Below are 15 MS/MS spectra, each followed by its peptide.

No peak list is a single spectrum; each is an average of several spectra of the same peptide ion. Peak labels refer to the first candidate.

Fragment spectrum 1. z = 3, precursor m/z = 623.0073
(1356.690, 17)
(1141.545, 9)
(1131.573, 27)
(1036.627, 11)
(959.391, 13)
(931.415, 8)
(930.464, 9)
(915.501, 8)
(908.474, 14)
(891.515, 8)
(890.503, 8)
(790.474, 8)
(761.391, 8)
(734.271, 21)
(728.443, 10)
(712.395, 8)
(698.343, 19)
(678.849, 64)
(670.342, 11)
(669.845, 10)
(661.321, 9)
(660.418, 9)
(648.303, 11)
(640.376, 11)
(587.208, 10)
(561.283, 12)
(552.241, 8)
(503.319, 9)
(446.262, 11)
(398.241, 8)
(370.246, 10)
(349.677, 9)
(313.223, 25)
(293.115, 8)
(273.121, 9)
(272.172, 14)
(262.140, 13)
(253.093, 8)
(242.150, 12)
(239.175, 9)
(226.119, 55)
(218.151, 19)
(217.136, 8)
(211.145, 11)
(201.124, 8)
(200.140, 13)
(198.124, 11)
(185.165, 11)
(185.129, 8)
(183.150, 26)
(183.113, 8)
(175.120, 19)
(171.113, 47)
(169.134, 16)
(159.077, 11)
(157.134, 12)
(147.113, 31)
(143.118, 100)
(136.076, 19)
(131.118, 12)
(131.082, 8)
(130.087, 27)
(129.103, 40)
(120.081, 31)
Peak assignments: 147.113 -> y1, 218.151 -> y2, 503.319 -> y5, 640.376 -> y6, 915.501 -> y8, 1131.573 -> y10, 1356.690 -> y12, 678.849 -> y12²⁺, 171.113 -> b2, 398.241 -> b5, 129.103 -> y1-H2O, 130.087 -> y1-NH3, 200.140 -> y2-H2O, 201.124 -> y2-NH3, 313.223 -> y3-H2O, 669.845 -> y12-H2O²⁺, 670.342 -> y12-NH3²⁺, 143.118 -> a2, 370.246 -> a5, 157.134 -> IA-CO internal, 183.150 -> IP-CO internal, 185.129 -> IA internal, 198.124 -> PQ-CO internal, 211.145 -> IP internal, 226.119 -> PQ internal, 120.081 -> imm. F
Putative IDs:
  GILGGIPQSEFQHATIAK (prob. 0.99)

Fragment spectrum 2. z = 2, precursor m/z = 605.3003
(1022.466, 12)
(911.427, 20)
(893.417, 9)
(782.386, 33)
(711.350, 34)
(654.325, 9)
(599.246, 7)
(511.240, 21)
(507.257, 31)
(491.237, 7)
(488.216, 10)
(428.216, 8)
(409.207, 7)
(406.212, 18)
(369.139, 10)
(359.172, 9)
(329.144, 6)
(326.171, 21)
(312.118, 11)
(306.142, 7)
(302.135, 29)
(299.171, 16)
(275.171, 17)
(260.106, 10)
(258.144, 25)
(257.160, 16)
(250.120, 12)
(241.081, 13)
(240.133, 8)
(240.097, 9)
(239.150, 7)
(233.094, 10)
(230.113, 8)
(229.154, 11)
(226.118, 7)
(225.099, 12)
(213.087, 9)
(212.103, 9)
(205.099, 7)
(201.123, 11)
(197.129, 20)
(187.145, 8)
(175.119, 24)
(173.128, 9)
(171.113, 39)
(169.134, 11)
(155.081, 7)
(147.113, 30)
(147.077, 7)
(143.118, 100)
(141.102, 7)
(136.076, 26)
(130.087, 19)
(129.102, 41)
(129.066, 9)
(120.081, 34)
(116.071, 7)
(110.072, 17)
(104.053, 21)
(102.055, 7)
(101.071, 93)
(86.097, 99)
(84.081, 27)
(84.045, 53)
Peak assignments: 147.113 -> y1, 275.171 -> y2, 406.212 -> y3, 507.257 -> y4, 654.325 -> y5, 711.350 -> y6, 782.386 -> y7, 911.427 -> y8, 171.113 -> b2, 299.171 -> b3, 428.216 -> b4, 129.102 -> y1-H2O, 130.087 -> y1-NH3, 257.160 -> y2-H2O, 258.144 -> y2-NH3, 893.417 -> y8-H2O, 1022.466 -> y9-NH3, 511.240 -> y9-H2O²⁺, 143.118 -> a2, 129.066 -> AG internal, 205.099 -> GF internal, 233.094 -> TM internal, 260.106 -> MQ internal, 306.142 -> GFT internal, 329.144 -> QEA internal, 84.045 -> imm. E-H2O, 84.081 -> imm. K-NH3, 86.097 -> imm. L/I, 101.071 -> imm. Q, 102.055 -> imm. E, 104.053 -> imm. M, 120.081 -> imm. F
Putative IDs:
  GLQEAGFTMQK (prob. 0.99)

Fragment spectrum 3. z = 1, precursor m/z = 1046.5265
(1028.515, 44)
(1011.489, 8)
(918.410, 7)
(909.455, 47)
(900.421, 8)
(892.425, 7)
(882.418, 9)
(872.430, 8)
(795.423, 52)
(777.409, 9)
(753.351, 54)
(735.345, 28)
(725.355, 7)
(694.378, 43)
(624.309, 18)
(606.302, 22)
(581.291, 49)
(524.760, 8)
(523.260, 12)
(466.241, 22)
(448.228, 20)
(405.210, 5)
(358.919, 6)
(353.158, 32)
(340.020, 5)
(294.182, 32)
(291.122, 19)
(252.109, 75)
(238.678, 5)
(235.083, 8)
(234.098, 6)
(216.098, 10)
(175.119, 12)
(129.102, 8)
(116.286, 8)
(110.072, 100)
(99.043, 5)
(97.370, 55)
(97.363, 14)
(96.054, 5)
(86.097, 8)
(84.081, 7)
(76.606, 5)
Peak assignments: 294.182 -> y2, 581.291 -> y5, 694.378 -> y6, 795.423 -> y7, 252.109 -> b2, 353.158 -> b3, 466.241 -> b4, 523.260 -> b5, 624.309 -> b6, 753.351 -> b7, 900.421 -> b8, 129.102 -> y1-H2O, 405.210 -> y3-H2O, 777.409 -> y7-H2O, 448.228 -> b4-H2O, 606.302 -> b6-H2O, 735.345 -> b7-H2O, 882.418 -> b8-H2O, 725.355 -> a7, 872.430 -> a8, 1028.515 -> p-H2O, 216.098 -> NT internal, 84.081 -> imm. K-NH3, 86.097 -> imm. L/I, 110.072 -> imm. H
Putative IDs:
  HNTLGTEFK (prob. 0.99)

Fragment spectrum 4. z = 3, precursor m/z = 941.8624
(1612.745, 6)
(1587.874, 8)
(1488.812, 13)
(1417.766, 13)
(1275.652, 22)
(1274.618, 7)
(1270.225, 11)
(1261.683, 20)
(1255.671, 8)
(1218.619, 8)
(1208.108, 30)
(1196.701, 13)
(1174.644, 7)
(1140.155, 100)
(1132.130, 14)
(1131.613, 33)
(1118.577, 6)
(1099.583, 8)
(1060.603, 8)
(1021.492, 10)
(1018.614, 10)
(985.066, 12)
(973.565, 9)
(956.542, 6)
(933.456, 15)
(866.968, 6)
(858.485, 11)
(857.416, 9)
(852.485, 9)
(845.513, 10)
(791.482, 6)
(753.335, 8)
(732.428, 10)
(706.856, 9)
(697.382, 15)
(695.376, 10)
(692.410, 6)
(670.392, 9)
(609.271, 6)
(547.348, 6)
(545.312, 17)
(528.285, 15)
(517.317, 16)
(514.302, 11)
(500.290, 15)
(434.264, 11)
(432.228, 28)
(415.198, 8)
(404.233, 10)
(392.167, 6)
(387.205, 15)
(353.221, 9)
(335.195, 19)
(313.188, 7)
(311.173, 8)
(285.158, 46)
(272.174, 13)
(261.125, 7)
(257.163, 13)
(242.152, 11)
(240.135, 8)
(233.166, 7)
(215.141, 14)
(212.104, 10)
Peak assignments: 335.195 -> y3, 434.264 -> y4, 547.348 -> y5, 732.428 -> y7, 845.513 -> y8, 973.565 -> y9, 1060.603 -> y10, 1174.644 -> y11, 1261.683 -> y12, 1417.766 -> y14, 1488.812 -> y15, 1587.874 -> y16, 858.485 -> y17²⁺, 956.542 -> y19²⁺, 985.066 -> y20²⁺, 1140.155 -> y23²⁺, 1196.701 -> y24²⁺, 1270.225 -> y25²⁺, 285.158 -> b3, 432.228 -> b4, 545.312 -> b5, 415.198 -> b4-NH3, 528.285 -> b5-NH3, 257.163 -> a3, 404.233 -> a4, 517.317 -> a5, 212.104 -> PN internal, 242.152 -> QL internal, 311.173 -> PNV internal, 353.221 -> VGPV internal
Putative IDs:
  GNIFLPNVGPVKVAGVSNSQLNALVTSK (prob. 0.98)

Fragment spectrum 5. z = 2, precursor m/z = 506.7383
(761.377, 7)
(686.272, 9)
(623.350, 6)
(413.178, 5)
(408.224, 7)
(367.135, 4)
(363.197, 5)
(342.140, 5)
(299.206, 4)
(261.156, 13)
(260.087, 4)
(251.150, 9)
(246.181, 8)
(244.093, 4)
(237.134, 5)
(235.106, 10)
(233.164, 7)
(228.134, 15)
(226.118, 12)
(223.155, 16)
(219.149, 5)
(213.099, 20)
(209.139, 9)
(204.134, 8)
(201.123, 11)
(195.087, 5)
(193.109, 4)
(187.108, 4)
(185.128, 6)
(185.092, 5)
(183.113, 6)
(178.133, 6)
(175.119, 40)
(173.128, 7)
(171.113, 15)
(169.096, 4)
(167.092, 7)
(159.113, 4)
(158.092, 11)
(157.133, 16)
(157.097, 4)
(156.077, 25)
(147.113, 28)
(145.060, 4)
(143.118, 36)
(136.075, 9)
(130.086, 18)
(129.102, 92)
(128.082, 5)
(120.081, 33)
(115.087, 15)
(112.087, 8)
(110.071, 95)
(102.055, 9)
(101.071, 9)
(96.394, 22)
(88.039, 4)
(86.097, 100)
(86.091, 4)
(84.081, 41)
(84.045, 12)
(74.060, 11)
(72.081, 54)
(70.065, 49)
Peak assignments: 156.077 -> y1, 213.099 -> y2, 342.140 -> y3, 413.178 -> y4, 686.272 -> y7, 171.113 -> b2, 228.134 -> b3, 195.087 -> y2-H2O, 143.118 -> a2, 72.081 -> imm. V, 84.045 -> imm. E-H2O, 86.097 -> imm. L/I, 102.055 -> imm. E, 110.071 -> imm. H
Putative IDs:
  GLGVSGEAEGH (prob. 0.99)

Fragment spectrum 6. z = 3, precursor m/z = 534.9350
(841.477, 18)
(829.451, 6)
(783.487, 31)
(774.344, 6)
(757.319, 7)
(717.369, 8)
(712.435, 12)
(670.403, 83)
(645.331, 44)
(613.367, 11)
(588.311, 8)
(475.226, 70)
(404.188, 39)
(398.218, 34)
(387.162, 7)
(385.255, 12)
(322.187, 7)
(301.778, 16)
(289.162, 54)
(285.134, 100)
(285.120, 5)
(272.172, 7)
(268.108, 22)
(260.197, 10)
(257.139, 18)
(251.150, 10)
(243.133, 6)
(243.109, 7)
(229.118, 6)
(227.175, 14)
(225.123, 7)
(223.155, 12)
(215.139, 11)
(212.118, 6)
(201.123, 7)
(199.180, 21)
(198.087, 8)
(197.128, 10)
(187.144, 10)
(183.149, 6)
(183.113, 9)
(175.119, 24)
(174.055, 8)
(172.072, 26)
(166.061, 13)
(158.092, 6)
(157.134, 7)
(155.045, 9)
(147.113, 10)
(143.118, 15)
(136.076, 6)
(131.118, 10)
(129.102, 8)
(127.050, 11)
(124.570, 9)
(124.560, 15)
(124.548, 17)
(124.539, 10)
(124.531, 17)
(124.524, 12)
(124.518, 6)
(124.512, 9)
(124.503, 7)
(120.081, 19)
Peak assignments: 175.119 -> y1, 289.162 -> y3, 404.188 -> y4, 475.226 -> y5, 588.311 -> y6, 645.331 -> y7, 829.451 -> y9, 172.072 -> b2, 243.109 -> b3, 774.344 -> b8, 158.092 -> y1-NH3, 387.162 -> y4-NH3, 155.045 -> b2-NH3, 757.319 -> b8-NH3
Putative IDs:
  GNASEIMALAGIAN[Deamidated]GGR (prob. 0.99)

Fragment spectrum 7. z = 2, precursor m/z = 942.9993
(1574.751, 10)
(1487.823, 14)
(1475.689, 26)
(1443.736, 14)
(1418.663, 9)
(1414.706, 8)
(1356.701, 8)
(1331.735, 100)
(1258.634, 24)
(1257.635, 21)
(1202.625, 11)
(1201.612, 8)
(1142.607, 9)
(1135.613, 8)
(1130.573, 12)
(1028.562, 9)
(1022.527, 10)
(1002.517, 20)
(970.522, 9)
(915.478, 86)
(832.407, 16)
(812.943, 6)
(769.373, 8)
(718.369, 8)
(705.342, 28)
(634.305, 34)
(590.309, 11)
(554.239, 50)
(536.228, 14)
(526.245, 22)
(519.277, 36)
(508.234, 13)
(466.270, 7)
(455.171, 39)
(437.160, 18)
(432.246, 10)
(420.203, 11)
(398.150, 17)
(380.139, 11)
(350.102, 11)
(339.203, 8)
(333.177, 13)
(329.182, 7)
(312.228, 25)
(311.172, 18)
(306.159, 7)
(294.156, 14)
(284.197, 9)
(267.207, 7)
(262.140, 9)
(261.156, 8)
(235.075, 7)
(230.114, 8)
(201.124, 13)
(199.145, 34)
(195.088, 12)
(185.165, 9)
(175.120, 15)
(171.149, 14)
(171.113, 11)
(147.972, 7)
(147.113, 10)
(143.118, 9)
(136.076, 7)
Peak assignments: 147.113 -> y1, 262.140 -> y2, 333.177 -> y3, 432.246 -> y4, 519.277 -> y5, 634.305 -> y6, 705.342 -> y7, 915.478 -> y9, 1028.562 -> y10, 1142.607 -> y11, 1257.635 -> y12, 1356.701 -> y13, 1443.736 -> y14, 171.113 -> b2, 284.197 -> b3, 970.522 -> b10, 143.118 -> a2, 1258.634 -> y12 isotope
Putative IDs:
  GLISASVDNLPIAN[Deamidated]SVADK (prob. 0.99)

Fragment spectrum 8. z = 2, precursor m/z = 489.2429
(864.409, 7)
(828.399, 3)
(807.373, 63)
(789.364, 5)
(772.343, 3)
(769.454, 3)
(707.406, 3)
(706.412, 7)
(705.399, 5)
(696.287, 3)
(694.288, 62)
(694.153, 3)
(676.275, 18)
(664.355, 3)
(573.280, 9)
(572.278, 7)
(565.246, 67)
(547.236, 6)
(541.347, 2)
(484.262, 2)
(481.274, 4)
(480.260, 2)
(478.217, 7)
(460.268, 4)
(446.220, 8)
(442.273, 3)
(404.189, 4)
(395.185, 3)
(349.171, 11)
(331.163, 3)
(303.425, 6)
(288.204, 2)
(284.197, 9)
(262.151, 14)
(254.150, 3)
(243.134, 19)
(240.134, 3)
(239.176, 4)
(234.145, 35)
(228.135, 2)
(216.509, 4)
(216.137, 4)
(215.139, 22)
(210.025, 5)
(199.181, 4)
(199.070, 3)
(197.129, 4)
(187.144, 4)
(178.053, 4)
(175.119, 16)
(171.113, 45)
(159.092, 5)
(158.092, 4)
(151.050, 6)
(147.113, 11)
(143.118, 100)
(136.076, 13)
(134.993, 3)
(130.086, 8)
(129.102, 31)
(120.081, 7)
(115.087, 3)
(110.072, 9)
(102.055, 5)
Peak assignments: 147.113 -> y1, 234.145 -> y2, 349.171 -> y3, 478.217 -> y4, 565.246 -> y5, 694.288 -> y6, 807.373 -> y7, 404.189 -> y7²⁺, 171.113 -> b2, 284.197 -> b3, 129.102 -> y1-H2O, 130.086 -> y1-NH3, 216.137 -> y2-H2O, 331.163 -> y3-H2O, 547.236 -> y5-H2O, 676.275 -> y6-H2O, 789.364 -> y7-H2O, 395.185 -> y7-H2O²⁺, 143.118 -> a2, 215.139 -> LE-CO internal, 243.134 -> LE internal, 102.055 -> imm. E
Putative IDs:
  GLLESEDSK (prob. 0.99)

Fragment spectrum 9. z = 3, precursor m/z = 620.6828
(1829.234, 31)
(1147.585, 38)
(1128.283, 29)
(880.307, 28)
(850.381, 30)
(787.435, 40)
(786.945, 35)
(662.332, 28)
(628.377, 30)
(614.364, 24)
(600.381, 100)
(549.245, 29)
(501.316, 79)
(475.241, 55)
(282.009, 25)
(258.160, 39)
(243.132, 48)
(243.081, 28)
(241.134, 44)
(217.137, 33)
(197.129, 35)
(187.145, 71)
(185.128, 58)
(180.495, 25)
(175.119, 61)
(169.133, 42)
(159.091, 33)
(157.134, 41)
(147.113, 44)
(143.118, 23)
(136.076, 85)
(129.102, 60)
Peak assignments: 175.119 -> y1, 501.316 -> y5, 600.381 -> y6, 628.377 -> b6, 1147.585 -> b11
Putative IDs:
  GRTVTLAFDEGIVGLVGR (prob. 0.90)

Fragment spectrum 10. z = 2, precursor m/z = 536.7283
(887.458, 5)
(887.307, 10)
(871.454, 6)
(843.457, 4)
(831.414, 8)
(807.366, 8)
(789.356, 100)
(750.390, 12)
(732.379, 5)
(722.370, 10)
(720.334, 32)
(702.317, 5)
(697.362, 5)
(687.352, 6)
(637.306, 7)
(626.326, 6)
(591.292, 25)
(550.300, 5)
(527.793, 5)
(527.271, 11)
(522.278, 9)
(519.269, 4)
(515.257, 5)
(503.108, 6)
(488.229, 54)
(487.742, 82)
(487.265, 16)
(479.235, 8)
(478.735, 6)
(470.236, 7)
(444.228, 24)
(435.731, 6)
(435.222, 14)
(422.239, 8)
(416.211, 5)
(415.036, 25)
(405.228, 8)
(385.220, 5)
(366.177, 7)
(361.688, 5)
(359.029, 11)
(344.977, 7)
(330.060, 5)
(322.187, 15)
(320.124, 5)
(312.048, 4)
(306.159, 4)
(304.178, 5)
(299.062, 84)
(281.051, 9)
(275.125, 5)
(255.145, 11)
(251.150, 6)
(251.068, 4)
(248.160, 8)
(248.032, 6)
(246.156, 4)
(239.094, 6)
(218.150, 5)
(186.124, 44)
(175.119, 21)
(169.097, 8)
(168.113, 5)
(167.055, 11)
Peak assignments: 175.119 -> y1, 306.159 -> y2, 405.228 -> y3, 591.292 -> y5, 720.334 -> y6, 186.124 -> b2, 702.317 -> y6-H2O, 789.356 -> y7-H3PO4, 168.113 -> b2-H2O, 169.097 -> b2-NH3, 255.145 -> b3-H3PO4, 487.742 -> p-H3PO4²⁺
Putative IDs:
  GKS[Phospho]EGEVMR (prob. 0.99)

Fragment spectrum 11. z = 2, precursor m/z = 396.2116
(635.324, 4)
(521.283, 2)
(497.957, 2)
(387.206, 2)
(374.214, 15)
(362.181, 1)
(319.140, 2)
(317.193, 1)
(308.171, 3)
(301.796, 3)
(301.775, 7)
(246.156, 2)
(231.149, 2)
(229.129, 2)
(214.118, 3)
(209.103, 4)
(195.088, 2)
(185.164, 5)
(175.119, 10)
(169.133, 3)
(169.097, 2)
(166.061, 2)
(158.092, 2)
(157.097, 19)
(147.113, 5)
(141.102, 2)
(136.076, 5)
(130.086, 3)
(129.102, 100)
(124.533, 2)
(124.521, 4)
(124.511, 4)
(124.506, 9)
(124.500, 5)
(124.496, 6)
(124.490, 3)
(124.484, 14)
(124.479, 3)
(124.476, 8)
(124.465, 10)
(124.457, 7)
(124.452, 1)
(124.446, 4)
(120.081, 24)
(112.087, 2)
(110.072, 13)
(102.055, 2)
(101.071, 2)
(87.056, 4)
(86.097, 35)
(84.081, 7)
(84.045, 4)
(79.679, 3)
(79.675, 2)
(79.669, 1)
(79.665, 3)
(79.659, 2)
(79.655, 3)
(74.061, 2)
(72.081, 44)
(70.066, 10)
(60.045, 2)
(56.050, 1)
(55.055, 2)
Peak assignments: 175.119 -> y1, 246.156 -> y2, 317.193 -> y3, 374.214 -> y4, 521.283 -> y5, 635.324 -> y7, 157.097 -> b2, 214.118 -> b3, 158.092 -> y1-NH3, 229.129 -> y2-NH3, 129.102 -> a2, 387.206 -> p-H2O²⁺, 319.140 -> GGFG internal, 72.081 -> imm. V, 112.087 -> imm. R-NH3, 120.081 -> imm. F
Putative IDs:
  GVGGFGAAR (prob. 0.99)

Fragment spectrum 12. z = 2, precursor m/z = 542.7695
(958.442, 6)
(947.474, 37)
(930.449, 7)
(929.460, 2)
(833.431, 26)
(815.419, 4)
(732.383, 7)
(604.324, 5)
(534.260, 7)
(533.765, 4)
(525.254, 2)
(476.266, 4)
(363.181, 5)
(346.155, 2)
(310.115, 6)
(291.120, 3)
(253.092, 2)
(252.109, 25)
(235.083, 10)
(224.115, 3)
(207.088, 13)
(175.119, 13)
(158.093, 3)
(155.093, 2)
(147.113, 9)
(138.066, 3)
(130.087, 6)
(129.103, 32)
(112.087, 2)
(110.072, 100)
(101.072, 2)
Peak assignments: 175.119 -> y1, 363.181 -> y3, 476.266 -> y4, 604.324 -> y5, 732.383 -> y6, 833.431 -> y7, 947.474 -> y8, 252.109 -> b2, 158.093 -> y1-NH3, 346.155 -> y3-NH3, 815.419 -> y7-H2O, 929.460 -> y8-H2O, 930.449 -> y8-NH3, 235.083 -> b2-NH3, 224.115 -> a2, 533.765 -> p-H2O²⁺, 534.260 -> p-NH3²⁺, 101.072 -> imm. Q, 110.072 -> imm. H, 112.087 -> imm. R-NH3
Putative IDs:
  HNTQQLGMR (prob. 0.99)

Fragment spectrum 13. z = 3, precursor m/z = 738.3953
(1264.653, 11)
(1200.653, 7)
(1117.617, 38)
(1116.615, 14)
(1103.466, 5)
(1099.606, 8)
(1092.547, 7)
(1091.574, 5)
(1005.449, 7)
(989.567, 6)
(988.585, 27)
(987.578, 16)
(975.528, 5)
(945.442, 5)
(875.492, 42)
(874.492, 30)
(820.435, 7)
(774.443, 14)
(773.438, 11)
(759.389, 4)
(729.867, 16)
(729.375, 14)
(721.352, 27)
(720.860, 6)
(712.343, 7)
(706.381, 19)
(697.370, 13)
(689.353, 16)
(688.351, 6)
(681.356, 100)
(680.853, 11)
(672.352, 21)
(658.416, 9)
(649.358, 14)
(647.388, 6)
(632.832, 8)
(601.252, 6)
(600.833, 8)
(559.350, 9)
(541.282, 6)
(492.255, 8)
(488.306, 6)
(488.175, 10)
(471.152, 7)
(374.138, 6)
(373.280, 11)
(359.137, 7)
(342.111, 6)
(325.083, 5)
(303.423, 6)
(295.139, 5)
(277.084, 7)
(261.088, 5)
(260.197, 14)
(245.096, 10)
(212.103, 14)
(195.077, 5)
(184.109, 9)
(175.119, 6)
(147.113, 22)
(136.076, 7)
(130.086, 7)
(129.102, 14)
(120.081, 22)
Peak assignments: 175.119 -> y1, 492.255 -> y4, 706.381 -> y6, 820.435 -> y7, 1091.574 -> y10, 647.388 -> b6, 975.528 -> b9, 697.370 -> b13²⁺, 689.353 -> y6-NH3, 120.081 -> imm. F, 136.076 -> imm. Y
Putative IDs:
  HSPLVIAEQFGTLNTLYPGR (prob. 0.90)

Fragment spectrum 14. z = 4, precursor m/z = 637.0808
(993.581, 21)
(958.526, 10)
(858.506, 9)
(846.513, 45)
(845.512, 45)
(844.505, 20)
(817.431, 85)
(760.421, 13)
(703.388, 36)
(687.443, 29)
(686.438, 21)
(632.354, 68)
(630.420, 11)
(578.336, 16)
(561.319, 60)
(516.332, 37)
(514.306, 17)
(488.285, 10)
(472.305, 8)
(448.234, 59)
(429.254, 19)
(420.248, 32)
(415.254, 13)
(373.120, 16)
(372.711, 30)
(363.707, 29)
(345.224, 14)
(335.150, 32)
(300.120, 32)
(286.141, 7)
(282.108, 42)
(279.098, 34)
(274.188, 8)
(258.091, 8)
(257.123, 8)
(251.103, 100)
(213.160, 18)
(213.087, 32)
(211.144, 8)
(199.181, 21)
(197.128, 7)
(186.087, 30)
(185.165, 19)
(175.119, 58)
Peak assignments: 175.119 -> y1, 335.150 -> y2, 448.234 -> y3, 561.319 -> y4, 632.354 -> y5, 703.388 -> y6, 372.711 -> b7²⁺, 429.254 -> b8²⁺, 514.306 -> b10²⁺, 578.336 -> b11²⁺, 363.707 -> b7-H2O²⁺, 420.248 -> b8-H2O²⁺, 282.108 -> PDS-H2O internal, 300.120 -> PDS internal, 373.120 -> C[Carbamidomethyl]PD internal
Putative IDs:
  HVLHGISLLGQC[Carbamidomethyl]PDSIN[Deamidated]AALIC[Carbamidomethyl]R (prob. 0.90)

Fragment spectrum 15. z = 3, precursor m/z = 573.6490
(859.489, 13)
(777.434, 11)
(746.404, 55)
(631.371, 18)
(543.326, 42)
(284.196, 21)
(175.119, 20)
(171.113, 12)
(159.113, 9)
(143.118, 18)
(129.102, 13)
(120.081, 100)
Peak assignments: 631.371 -> y7, 746.404 -> y8, 859.489 -> y9, 171.113 -> b2, 284.196 -> b3, 129.102 -> y1-H2O, 143.118 -> a2, 120.081 -> imm. F
Putative IDs:
  GLIVSGDAFIN[Deamidated]GSVGLAK (prob. 0.90)

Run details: The origin of the sample is Escherichia coli. Which fragmentation method? HCD.